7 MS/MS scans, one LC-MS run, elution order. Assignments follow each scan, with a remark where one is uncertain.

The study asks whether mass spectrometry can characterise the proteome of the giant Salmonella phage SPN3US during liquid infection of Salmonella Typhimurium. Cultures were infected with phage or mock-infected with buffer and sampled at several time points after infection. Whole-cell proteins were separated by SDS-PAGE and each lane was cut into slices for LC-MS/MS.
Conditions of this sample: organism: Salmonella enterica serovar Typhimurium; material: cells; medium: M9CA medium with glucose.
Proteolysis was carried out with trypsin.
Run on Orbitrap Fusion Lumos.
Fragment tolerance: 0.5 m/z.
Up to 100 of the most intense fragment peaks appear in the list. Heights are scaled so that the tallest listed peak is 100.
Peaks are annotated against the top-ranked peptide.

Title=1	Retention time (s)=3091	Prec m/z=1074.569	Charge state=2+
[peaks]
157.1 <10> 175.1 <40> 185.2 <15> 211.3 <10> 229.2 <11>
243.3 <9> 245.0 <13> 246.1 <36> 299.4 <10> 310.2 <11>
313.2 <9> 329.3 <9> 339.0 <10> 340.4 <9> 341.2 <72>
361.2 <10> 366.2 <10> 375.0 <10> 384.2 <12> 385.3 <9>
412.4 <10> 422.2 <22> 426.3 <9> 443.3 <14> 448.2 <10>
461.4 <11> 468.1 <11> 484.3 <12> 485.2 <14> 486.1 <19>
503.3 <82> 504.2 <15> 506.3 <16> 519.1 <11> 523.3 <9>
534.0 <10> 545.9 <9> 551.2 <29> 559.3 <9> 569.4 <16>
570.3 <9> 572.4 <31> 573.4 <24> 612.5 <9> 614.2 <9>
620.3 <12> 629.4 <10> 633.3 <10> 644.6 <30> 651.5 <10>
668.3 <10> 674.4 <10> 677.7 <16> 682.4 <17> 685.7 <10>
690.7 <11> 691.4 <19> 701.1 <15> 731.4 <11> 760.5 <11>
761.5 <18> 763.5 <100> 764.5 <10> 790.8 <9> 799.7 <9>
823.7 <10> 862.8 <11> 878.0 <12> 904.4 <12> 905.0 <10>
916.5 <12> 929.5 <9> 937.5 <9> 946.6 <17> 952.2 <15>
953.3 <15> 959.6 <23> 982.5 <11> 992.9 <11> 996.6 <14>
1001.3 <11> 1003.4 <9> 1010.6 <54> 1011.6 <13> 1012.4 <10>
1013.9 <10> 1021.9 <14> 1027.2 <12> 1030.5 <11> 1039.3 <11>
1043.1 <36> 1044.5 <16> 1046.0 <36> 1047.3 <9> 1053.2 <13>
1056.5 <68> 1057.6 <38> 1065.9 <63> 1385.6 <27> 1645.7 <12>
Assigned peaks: 175.1 y1, 246.1 y2, 375.0 y3, 503.3 y4, 916.5 y8, 1385.6 y11, 904.4 y15++, 982.5 y16++, 185.2 b2, 341.2 b3, 551.2 b5, 763.5 b7, 1645.7 b14, 229.2 y2-NH3, 485.2 y4-H2O, 486.1 y4-NH3, 313.2 a3, 523.3 a5, 620.3 a6, 157.1 a2 or y1-H2O, 1065.9 prec-H2O++, 504.2 y4 iso1, 764.5 b7 iso1
Match: ALRPLPDK[Carbamidomethyl]FHGLQDQEAR [50%] or ALRPLPDKFH[Carbamidomethyl]GLQDQEAR [15%]
The fragments leave the site open.

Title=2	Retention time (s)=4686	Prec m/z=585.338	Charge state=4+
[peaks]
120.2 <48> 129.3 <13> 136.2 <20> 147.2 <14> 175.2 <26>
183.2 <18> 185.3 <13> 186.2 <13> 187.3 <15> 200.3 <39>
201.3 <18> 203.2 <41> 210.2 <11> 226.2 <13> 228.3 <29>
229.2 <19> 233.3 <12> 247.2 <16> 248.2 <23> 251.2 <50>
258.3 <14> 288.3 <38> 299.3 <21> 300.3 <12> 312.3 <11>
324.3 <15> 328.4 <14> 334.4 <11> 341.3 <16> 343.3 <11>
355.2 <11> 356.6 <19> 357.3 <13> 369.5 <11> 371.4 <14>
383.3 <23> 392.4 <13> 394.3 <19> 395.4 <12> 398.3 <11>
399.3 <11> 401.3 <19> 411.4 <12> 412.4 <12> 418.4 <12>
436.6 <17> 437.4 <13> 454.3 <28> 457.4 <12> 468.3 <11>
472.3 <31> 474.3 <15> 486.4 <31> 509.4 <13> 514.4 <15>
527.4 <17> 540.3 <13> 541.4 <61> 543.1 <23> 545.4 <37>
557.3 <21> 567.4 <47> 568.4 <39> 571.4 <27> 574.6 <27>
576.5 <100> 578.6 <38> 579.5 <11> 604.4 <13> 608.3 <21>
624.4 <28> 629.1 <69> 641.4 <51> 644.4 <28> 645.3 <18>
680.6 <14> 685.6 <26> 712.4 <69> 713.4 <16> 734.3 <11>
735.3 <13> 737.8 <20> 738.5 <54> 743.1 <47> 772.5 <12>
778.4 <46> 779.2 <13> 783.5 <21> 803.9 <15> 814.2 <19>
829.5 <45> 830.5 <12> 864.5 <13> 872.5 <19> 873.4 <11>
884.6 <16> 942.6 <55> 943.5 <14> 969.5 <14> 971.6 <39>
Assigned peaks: 147.2 y1, 248.2 y2, 474.3 y4, 571.4 y5, 971.6 y9, 486.4 y9++, 578.6 y11++, 629.1 y12++, 685.6 y13++, 743.1 y14++, 778.4 y15++, 814.2 y16++, 299.3 b2, 527.4 b4, 641.4 b5, 712.4 b6, 783.5 b7, 392.4 b7++, 969.5 b9, 394.3 b3-H2O, 624.4 b5-NH3, 884.6 y8 or b17++, 713.4 b6 iso1
Match: K[Carbamidomethyl]LLDNAAADLTAISGQKPLITK [60%] or [Carbamidomethyl]-KLLDNAAADLTAISGQKPLITK [15%]
The fragments leave the site open.

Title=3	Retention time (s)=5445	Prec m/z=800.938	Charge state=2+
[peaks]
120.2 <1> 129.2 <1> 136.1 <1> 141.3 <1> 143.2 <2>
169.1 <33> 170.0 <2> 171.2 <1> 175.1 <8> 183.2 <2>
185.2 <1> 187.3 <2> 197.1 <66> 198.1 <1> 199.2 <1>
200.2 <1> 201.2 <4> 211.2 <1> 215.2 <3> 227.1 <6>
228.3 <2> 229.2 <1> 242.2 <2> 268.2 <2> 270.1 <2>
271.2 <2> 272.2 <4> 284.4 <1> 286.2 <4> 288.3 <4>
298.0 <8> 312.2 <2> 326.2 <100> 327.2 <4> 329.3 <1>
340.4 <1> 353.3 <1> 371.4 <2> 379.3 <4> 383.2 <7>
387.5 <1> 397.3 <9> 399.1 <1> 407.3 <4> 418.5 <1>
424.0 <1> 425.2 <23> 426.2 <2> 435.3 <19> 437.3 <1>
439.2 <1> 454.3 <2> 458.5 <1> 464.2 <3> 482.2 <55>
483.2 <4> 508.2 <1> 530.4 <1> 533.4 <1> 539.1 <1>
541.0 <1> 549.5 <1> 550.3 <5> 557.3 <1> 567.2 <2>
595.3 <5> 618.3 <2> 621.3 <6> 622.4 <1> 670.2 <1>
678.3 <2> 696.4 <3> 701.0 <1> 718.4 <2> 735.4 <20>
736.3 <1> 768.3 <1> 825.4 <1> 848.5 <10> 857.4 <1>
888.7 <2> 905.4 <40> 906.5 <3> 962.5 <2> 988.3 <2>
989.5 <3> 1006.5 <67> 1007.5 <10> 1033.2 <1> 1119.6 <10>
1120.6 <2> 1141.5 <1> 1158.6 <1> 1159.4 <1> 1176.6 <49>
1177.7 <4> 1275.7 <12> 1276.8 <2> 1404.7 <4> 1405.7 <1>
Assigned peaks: 175.1 y1, 288.3 y2, 435.3 y3, 550.3 y4, 621.3 y5, 848.5 y7, 905.4 y8, 1006.5 y9, 1119.6 y10, 1176.6 y11, 1275.7 y12, 1404.7 y13, 197.1 b2, 326.2 b3, 425.2 b4, 482.2 b5, 595.3 b6, 696.4 b7, 271.2 y2-NH3, 718.4 y6-NH3, 989.5 y9-NH3, 407.3 b4-H2O, 464.2 b5-H2O, 169.1 a2, 298.0 a3, 397.3 a4, 567.2 a6, 735.4 y6 or b8-H2O, 426.2 b4 iso1, 483.2 b5 iso1, 622.4 y5 iso1, 906.5 y8 iso1, 1007.5 y9 iso1, 1120.6 y10 iso1, 1177.7 y11 iso1, 1276.8 y12 iso1, 1405.7 y13 iso1
Match: [Delta:H(2)C(2)]-VAEVGITGLNADFLR [90%]
Modifications: an acetaldehyde adduct on the N-terminus; Share of listed intensity explained: 84%; Stretches of unproven order: V1-A2, L9-N10

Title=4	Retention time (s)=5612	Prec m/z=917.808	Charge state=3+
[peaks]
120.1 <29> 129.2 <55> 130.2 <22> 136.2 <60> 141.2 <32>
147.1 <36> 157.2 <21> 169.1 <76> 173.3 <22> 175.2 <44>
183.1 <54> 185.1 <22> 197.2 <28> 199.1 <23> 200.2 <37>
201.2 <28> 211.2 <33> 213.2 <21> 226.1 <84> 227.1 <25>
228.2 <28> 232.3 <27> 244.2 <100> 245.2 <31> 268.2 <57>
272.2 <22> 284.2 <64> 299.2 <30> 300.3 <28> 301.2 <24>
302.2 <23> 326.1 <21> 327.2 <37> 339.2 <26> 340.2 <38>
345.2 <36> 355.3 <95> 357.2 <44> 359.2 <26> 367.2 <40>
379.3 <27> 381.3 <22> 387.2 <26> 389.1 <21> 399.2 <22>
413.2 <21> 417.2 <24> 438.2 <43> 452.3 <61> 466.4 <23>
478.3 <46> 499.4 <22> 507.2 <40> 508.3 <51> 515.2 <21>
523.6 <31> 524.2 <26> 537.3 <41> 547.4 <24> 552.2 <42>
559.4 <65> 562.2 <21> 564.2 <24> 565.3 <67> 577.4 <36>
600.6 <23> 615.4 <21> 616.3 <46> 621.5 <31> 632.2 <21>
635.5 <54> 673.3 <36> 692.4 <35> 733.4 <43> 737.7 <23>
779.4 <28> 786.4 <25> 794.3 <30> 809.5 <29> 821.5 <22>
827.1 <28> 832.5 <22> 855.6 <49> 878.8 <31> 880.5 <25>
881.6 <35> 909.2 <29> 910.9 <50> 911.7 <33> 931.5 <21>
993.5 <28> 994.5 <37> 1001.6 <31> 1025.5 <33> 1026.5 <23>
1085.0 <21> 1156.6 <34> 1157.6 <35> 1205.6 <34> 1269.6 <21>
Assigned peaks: 175.2 y1, 232.3 y2, 345.2 y3, 173.3 y3++, 508.3 y4, 621.5 y5, 692.4 y6, 855.6 y7, 1025.5 y9, 1269.6 y11, 827.1 y15++, 910.9 y17++, 169.1 b2, 226.1 b3, 355.3 b4, 452.3 b5, 565.3 b6, 733.4 b8, 832.5 b9, 931.5 b10, 1156.6 b13, 157.2 y1-H2O, 547.4 b6-H2O, 141.2 a2, 136.2 imm(Y), 1026.5 y9 iso1
Match: [Delta:H(2)C(2)]-AAGEPLPAVVPAGPDNPM[Oxidation]GLYALYIGR [90%]
Modifications: an acetaldehyde adduct on the N-terminus and oxidation on M18; Share of listed intensity explained: 31%; Stretches of unproven order: A1-A2, P7-A8, P11-A12, P14-N16, P17-M18, G19-L20

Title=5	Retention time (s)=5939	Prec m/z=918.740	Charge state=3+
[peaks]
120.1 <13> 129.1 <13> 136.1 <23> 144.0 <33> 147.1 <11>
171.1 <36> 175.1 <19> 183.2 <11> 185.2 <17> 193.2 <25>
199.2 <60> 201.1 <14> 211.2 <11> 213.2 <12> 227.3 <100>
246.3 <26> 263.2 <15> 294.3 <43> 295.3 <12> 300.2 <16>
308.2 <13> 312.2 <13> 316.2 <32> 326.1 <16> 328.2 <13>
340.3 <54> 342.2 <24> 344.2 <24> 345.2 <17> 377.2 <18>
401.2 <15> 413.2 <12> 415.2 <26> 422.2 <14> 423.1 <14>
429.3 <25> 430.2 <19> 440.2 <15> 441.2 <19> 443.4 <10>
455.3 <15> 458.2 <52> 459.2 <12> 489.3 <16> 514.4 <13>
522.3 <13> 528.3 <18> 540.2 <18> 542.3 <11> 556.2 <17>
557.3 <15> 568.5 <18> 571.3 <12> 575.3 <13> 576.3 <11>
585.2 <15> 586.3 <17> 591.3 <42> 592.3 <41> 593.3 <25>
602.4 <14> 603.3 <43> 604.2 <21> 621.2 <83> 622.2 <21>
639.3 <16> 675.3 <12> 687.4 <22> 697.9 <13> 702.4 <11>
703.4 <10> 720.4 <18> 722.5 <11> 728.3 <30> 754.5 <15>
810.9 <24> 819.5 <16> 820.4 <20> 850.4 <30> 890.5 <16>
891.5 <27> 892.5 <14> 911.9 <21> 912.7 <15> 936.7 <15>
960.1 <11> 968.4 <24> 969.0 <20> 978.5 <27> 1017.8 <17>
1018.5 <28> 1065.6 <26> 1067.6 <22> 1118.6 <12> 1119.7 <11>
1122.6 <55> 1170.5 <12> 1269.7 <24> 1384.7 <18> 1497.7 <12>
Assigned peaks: 147.1 y1, 294.3 y2, 556.2 y4, 728.3 y6, 978.5 y8, 697.9 y12++, 754.5 y13++, 810.9 y14++, 911.9 y16++, 968.4 y17++, 1067.6 y19++, 344.2 b3, 458.2 b4, 621.2 b5, 720.4 b6, 819.5 b7, 129.1 y1-H2O, 326.1 b3-H2O, 440.2 b4-H2O, 441.2 b4-NH3, 603.3 b5-H2O, 702.4 b6-H2O, 144.0 a1, 201.1 a2, 316.2 a3, 120.1 imm(F), 136.1 imm(Y), 459.2 b4 iso1, 622.2 b5 iso1
Match: [Acetyl]-EGDNYVVLSDILGDEDHLGDM[Oxidation]DFK [75%]

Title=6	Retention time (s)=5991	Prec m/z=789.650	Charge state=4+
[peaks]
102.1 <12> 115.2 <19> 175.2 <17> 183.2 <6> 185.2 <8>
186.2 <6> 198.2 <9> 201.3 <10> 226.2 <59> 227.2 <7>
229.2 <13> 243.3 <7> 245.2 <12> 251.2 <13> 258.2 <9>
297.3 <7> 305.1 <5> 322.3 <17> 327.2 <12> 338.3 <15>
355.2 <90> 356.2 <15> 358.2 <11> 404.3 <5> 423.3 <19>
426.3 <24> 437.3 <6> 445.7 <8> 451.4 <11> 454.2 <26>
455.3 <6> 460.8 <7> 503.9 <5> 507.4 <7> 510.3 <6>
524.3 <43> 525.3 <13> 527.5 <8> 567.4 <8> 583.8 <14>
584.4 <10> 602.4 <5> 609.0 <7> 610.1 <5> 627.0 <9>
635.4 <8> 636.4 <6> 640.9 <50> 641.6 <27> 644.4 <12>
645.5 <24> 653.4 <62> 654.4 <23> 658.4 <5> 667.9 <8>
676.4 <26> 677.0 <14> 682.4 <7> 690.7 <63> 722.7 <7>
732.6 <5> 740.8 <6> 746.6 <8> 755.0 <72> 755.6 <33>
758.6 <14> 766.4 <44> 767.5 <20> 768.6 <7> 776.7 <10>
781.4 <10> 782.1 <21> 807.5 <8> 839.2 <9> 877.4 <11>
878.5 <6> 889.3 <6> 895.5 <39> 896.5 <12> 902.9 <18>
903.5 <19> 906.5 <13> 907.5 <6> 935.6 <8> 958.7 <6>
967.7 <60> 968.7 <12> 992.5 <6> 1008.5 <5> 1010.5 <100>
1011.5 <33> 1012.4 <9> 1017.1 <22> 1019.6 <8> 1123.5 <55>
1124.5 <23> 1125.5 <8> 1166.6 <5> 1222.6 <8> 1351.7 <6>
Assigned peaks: 175.2 y1, 322.3 y2, 423.3 y3, 524.3 y4, 653.4 y5, 327.2 y5++, 766.4 y6, 895.5 y7, 1010.5 y8, 1123.5 y9, 1222.6 y10, 1351.7 y11, 676.4 y11++, 251.2 b2, 507.4 b4, 644.4 b5, 807.5 b6, 404.3 b6++, 906.5 b7, 1019.6 b8, 510.3 b8++, 583.8 b9++, 640.9 b10++, 690.7 b11++, 755.0 b12++, 839.2 b14++, 902.9 b15++, 967.7 b16++, 645.5 b16+++, 1017.1 b17++, 305.1 y2-NH3, 635.4 y5-H2O, 877.4 y7-H2O, 992.5 y8-H2O, 958.7 b16-H2O++, 525.3 y4 iso1, 654.4 y5 iso1, 767.5 y6 iso1, 896.5 y7 iso1, 907.5 b7 iso1, 1011.5 y8 iso1, 1124.5 y9 iso1
Match: LHK[Carbamidomethyl]AHYVLM[Oxidation]NVEAPQEVIDELETTFR [50%] or LHKAH[Carbamidomethyl]YVLM[Oxidation]NVEAPQEVIDELETTFR [20%]
The fragments leave the site open.

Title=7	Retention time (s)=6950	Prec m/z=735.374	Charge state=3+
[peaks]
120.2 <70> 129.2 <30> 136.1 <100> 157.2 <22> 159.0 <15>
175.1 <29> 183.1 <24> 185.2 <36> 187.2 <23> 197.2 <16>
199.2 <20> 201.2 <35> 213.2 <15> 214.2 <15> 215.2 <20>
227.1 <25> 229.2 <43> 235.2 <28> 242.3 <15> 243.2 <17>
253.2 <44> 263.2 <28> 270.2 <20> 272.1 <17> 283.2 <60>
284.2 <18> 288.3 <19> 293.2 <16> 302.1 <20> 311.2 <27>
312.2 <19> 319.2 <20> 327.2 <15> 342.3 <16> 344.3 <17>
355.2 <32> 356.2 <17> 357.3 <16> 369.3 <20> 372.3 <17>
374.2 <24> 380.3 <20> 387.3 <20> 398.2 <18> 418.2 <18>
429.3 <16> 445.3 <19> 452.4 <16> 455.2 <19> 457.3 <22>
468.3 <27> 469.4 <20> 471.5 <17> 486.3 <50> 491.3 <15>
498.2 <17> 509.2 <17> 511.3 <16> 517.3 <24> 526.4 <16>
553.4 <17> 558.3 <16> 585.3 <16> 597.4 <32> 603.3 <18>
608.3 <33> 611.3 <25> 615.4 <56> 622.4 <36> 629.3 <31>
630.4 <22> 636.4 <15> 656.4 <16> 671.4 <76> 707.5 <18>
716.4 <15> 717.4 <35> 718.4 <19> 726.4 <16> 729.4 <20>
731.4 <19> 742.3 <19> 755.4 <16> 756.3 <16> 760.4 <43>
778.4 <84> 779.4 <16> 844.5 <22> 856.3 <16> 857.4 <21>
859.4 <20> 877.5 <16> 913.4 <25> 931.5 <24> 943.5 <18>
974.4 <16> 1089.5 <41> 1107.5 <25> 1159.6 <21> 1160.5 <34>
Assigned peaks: none made
Match: no peptide assigned